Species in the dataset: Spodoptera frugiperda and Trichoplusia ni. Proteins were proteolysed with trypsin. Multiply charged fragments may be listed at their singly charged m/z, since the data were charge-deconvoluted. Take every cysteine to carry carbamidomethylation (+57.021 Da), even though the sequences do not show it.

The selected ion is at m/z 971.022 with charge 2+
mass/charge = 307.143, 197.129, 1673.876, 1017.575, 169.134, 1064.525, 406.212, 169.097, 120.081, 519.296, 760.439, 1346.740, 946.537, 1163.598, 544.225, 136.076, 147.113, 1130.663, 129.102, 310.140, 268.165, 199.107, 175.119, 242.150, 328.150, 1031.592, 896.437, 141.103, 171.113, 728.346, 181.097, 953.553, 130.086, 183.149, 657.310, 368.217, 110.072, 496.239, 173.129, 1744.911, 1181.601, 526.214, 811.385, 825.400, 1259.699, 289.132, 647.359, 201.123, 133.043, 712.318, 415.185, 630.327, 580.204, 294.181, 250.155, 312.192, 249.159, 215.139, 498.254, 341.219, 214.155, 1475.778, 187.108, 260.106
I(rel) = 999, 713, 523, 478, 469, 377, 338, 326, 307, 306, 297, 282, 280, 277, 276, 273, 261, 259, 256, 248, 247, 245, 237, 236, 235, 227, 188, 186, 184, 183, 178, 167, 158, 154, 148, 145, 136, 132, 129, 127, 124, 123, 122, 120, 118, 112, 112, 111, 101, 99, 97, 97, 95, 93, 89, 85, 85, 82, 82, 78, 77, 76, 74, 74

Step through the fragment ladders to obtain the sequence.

The precursor sits at m/z 971.022 with charge 2+, so the neutral mass is 1940.029 Da.

y series, reading in from the C-terminus, initial value water plus a proton (19.018):
y1 147.113: +128.095 = K
y2 307.143: +160.030 = C(+57.02)
y3 406.212: +99.069 = V
y4 519.296: +113.084 = L/I
y5 647.359: +128.063 = Q
y6 760.439: +113.080 = L/I
y? 946.537: +186.098 = tentatively W, or S + V, order unknown
y? 1017.575: +71.038 = A
y? 1130.663: +113.088 = L/I
y? 1259.699: +129.036 = E
y? 1346.740: +87.041 = S
y? 1475.778: +129.038 = E
y? 1673.876: +198.098 = tentatively P + T, order unknown
y? 1744.911: +71.035 = A
The gap from the last y ion to the whole peptide (MH+) is 196.13, which corresponds to tentatively P + V, order unknown

b ladder (N-terminus first), start = proton (1.007):
b2 197.129: +196.122 = tentatively P + V, order unknown
b3 268.165: +71.036 = A
b? 811.385: +543.220 = an unassigned stretch
b? 1181.601: +370.216 = an unassigned stretch

That gives (196.122 Da)A(198.098 Da)ESELA(186.098 Da)LQLVCK; these steps do not settle the rest. Mass does not tell L from I, so L stands for either.

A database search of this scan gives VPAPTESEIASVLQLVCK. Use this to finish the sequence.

- VP: calculated 196.121, observed 196.122
- PT: calculated 198.100, observed 198.098
- SV: calculated 186.100, observed 186.098
Calculated mass 1940.029 Da; observed 1940.029 Da.

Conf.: firm, 99%
Assignments: y1-H2O at 129.102, y1-NH3 at 130.086, imm(C(cam)) at 133.043, int PA-CO at 141.103, y1 at 147.113, int PA at 169.097, a2 at 169.134, int PT-CO at 171.113, int PT-H2O at 181.097, int SV at 187.108, b2 at 197.129, int PT at 199.107, int LQ-CO at 214.155, int LQ at 242.150, b3-H2O at 250.155, int VC at 260.106, b3 at 268.165, y2-H2O at 289.132, y2 at 307.143, int PTE-H2O at 310.140, int PTE at 328.150, int VLQ at 341.219, y3 at 406.212, int PTES at 415.185, int PAPTE at 496.239, y4 at 519.296, int PTESE at 544.225, y5-NH3 at 630.327, y5 at 647.359, int PTESEI at 657.310, y6 at 760.439, b8 at 811.385, y8 at 946.537, y9 at 1017.575, b11-H2O at 1064.525, y10 at 1130.663, b12-H2O at 1163.598, b12 at 1181.601, y11 at 1259.699, y12 at 1346.740, y13 at 1475.778, y15 at 1673.876, y16 at 1744.911